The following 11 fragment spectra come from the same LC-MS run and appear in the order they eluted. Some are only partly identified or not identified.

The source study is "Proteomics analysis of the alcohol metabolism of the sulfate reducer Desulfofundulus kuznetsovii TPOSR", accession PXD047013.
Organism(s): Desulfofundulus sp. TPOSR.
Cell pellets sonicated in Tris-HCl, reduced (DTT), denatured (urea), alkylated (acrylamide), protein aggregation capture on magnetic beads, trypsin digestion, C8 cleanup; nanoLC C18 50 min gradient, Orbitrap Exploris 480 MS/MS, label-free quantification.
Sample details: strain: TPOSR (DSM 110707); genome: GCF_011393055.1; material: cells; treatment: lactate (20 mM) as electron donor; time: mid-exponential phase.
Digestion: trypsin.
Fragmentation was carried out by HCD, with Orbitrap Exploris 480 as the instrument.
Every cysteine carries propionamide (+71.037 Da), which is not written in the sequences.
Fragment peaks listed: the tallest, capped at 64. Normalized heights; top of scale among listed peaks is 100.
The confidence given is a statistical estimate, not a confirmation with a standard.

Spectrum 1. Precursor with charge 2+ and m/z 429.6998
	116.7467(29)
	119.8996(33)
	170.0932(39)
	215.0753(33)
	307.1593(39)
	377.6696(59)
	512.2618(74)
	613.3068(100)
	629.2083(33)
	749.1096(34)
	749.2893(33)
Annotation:
* 512.2618 = y4
* 613.3068 = y5
* 307.1593 = y5++
Candidate peptides:
1. NMTHAER	0.60

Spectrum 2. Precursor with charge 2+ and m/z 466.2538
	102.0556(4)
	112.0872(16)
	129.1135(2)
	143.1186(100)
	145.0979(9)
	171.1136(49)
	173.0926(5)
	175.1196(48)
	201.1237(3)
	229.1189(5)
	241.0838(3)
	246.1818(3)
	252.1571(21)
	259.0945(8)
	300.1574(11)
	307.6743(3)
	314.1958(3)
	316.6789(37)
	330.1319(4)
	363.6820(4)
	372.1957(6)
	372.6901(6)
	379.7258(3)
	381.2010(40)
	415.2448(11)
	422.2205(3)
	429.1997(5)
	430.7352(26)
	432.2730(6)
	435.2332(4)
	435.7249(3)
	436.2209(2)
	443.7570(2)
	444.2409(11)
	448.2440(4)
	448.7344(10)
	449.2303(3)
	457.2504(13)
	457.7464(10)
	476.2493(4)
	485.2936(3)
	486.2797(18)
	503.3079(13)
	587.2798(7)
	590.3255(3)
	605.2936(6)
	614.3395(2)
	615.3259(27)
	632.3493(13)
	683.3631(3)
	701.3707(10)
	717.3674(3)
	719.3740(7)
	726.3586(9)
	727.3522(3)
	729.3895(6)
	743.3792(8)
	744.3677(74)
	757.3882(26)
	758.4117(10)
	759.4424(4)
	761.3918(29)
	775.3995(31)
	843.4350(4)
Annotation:
* 175.1196 = y1
* 432.2730 = y3
* 503.3079 = y4
* 252.1571 = y4++
* 632.3493 = y5
* 316.6789 = y5++
* 761.3918 = y6
* 381.2010 = y6++
* 430.7352 = y7++
* 171.1136 = b2
* 300.1574 = b3
* 429.1997 = b4
* 757.3882 = b7
* 314.1958 = y2-NH3
* 415.2448 = y3-NH3
* 485.2936 = y4-H2O
* 486.2797 = y4-NH3
* 614.3395 = y5-H2O
* 615.3259 = y5-NH3
* 307.6743 = y5-H2O++
* 743.3792 = y6-H2O
* 744.3677 = y6-NH3
* 372.1957 = y6-H2O++
* 372.6901 = y6-NH3++
* 843.4350 = y7-NH3
* 422.2205 = y7-NH3++
* 143.1186 = a2
* 729.3895 = a7
* 457.2504 = precursor-H2O++
* 145.0979 = AT-CO internal
* 173.0926 = AT internal
* 201.1237 = VE-CO internal
* 229.1189 = VE internal
* 241.0838 = EE-H2O internal
* 259.0945 = EE internal
* 330.1319 = EEA internal
* 102.0556 = immonium E
* 112.0872 = immonium R-NH3
* 129.1135 = immonium R
Candidate peptides:
1. AVEEATRR	0.90
Order taken from the database: T6-R7

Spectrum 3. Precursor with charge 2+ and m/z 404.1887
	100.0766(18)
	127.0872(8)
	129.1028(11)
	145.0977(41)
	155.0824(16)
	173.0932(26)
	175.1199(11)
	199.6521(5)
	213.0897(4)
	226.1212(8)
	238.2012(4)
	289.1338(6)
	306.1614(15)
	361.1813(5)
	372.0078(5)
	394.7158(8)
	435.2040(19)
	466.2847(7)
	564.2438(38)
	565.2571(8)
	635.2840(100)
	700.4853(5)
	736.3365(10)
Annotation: none made
Candidate peptides: no peptide assigned

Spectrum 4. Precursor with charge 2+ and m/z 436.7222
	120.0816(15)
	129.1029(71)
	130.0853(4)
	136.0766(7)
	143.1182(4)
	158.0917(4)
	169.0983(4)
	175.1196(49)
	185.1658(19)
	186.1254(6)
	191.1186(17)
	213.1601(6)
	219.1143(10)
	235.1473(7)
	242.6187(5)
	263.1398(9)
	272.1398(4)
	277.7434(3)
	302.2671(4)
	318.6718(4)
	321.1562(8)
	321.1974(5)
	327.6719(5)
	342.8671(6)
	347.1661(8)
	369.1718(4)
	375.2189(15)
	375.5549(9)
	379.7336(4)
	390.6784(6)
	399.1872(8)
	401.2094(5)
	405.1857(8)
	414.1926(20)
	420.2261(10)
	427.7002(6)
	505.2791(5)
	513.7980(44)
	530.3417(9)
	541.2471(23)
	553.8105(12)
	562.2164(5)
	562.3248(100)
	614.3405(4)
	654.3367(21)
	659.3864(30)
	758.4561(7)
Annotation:
* 175.1196 = y1
* 347.1661 = y3
* 242.6187 = y4++
* 541.2471 = y5
* 654.3367 = y6
* 327.6719 = y6++
* 401.2094 = y7++
* 219.1143 = b2
* 158.0917 = y1-NH3
* 272.1398 = y2-H2O
* 318.6718 = y6-H2O++
* 191.1186 = a2
* 120.0816 = immonium F
Candidate peptides:
1. AFLGHGDR	0.90
Order taken from the database: G6-D7

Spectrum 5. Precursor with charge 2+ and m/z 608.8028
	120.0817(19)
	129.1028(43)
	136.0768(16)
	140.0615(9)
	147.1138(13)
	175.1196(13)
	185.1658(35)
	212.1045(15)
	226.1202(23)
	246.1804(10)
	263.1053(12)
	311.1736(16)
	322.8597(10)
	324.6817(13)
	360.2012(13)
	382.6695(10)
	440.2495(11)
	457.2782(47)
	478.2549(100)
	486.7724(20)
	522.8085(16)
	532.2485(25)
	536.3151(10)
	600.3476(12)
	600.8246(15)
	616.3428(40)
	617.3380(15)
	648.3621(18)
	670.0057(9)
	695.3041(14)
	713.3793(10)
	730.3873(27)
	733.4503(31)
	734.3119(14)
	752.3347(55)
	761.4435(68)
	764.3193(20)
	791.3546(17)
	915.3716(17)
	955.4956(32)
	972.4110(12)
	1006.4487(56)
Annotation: none made
Candidate peptides: no confident match

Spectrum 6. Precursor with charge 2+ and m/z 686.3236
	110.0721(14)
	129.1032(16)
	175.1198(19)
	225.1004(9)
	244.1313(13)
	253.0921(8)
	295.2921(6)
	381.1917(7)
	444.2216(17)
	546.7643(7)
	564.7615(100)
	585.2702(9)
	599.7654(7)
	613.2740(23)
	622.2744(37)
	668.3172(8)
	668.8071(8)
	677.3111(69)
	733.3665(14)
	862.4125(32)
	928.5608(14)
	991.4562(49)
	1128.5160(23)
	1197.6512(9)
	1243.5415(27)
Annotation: none made
Candidate peptides: no reliable match

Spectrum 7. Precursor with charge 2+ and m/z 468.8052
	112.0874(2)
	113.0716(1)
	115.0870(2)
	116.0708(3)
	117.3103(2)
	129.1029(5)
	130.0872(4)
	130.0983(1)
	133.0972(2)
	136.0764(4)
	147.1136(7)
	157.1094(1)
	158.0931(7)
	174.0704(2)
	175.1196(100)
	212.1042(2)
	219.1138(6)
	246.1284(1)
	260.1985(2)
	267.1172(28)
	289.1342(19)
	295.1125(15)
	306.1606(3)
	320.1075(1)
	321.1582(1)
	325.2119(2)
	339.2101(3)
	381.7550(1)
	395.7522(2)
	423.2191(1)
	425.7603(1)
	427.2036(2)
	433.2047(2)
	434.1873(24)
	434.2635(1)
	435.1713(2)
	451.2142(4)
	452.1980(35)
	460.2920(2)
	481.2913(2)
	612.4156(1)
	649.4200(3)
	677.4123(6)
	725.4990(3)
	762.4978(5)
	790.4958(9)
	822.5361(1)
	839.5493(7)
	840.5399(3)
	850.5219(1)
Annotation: none made
Candidate peptides: unidentified

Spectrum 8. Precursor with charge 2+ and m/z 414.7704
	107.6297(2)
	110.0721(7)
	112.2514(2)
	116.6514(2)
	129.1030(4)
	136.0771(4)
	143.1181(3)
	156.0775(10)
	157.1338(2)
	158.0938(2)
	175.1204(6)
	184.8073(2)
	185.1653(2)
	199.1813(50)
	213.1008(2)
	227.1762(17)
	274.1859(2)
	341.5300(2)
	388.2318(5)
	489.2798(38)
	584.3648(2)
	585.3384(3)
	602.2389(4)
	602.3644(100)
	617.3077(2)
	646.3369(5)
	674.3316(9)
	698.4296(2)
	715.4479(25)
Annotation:
* 175.1204 = y1
* 274.1859 = y2
* 489.2798 = y4
* 602.3644 = y5
* 715.4479 = y6
* 227.1762 = b2
* 158.0938 = y1-NH3
* 585.3384 = y5-NH3
* 199.1813 = a2
Candidate peptides:
1. ILIQSVR	0.85
Order taken from the database: Q4-S5

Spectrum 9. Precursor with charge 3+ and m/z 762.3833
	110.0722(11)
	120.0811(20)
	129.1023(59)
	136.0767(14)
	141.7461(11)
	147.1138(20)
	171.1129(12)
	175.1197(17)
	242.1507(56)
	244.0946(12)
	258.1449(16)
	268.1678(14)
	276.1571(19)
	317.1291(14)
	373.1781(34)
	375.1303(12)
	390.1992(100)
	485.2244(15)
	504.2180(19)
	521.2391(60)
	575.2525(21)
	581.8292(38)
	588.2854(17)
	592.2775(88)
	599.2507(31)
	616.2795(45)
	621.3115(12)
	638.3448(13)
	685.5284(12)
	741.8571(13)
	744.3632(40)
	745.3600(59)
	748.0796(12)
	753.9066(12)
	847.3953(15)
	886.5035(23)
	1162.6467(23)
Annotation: none made
Candidate peptides: no peptide assigned

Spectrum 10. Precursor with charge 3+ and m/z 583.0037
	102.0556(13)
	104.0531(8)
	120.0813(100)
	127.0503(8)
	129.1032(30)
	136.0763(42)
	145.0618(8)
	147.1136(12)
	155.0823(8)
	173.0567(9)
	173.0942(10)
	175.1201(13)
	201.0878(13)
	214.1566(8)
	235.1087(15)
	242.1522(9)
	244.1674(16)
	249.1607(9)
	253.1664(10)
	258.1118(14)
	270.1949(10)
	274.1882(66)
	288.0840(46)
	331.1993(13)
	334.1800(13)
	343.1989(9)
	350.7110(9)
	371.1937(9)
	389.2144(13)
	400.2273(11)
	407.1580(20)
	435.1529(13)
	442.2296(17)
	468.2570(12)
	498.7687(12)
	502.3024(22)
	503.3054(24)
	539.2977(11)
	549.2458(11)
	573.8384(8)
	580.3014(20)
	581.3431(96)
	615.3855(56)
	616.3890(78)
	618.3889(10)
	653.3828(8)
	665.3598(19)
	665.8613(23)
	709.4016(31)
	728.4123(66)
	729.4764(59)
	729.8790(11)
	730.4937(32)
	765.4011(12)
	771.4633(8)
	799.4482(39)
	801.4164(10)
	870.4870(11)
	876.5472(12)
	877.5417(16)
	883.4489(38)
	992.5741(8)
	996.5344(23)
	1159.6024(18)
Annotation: none made
Candidate peptides: none found
Some peaks fit a peptide that may have been co-isolated: LRPVDFAAEGLYLCGLAHSPK, 4+, precursor 582.81. Ions: y1 147.1136, y2 244.1674, b2 270.1949, y3 331.1993, y4 468.2570, y5 539.2977, b5 581.3431, y7 709.4016, b6 728.4123, b7 799.4482, b8 870.4870, y8 883.4489, y9 996.5344

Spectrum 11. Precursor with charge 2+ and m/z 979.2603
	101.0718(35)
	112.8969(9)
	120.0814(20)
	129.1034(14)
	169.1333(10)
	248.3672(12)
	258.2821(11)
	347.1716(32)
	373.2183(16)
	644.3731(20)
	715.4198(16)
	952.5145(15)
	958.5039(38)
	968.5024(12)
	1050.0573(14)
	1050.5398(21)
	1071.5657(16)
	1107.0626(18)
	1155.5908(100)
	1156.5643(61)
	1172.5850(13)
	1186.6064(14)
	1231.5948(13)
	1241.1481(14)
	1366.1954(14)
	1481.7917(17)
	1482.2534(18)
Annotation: none made
Candidate peptides: no reliable match